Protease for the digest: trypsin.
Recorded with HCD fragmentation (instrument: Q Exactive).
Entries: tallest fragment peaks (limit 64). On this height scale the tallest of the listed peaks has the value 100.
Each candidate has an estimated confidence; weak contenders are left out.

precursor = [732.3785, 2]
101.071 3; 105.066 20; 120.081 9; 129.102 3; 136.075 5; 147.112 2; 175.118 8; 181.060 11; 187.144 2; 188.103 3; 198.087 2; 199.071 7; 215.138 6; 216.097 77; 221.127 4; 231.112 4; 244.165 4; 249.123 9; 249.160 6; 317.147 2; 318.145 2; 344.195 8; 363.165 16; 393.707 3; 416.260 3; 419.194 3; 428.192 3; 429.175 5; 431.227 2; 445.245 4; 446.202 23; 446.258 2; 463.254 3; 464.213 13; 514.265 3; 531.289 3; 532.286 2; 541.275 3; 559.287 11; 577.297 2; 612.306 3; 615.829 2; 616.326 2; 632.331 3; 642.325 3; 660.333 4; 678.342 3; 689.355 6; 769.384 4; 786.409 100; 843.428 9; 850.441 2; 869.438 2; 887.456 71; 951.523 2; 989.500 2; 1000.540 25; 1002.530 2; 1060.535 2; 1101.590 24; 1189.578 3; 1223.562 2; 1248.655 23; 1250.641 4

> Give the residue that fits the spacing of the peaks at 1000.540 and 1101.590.
Delta = 101.050; match: threonine (T) (residue mass 101.048).

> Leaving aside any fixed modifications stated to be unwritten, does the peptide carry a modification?
No, there is none to report.

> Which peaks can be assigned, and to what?
101.071: immonium Q; 120.081: immonium F; 175.118: y1; 187.144: internal TI-CO; 188.103: a2; 198.087: b2-H2O; 199.071: b2-NH3; 215.138: internal TI; 216.097: b2; 221.127: internal FT-CO; 231.112: internal FT-H2O; 249.123: internal FT; 363.165: b3; 393.707: y7²⁺; 416.260: y3; 446.202: b4-H2O; 463.254: internal FTIT; 464.213: b4; 559.287: b5-H2O; 577.297: b5; 615.829: y11-H2O²⁺; 616.326: y11-H2O²⁺ iso1; 632.331: y5; 660.333: b6-H2O; 678.342: b6; 689.355: y6; 769.384: y7-NH3; 786.409: y7; 869.438: y8-H2O; 887.456: y8; 1000.540: y9; 1101.590: y10; 1248.655: y11

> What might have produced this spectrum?
1) SQFTITPGSEQIR, probability 99%

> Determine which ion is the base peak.
mz=786.409; ion=y7; description=the last 7 residues (PGSEQIR), charge 1+

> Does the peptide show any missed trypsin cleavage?
No.

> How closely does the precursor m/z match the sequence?
Calculation gives m/z 732.3781, hence an error of +0.6 ppm.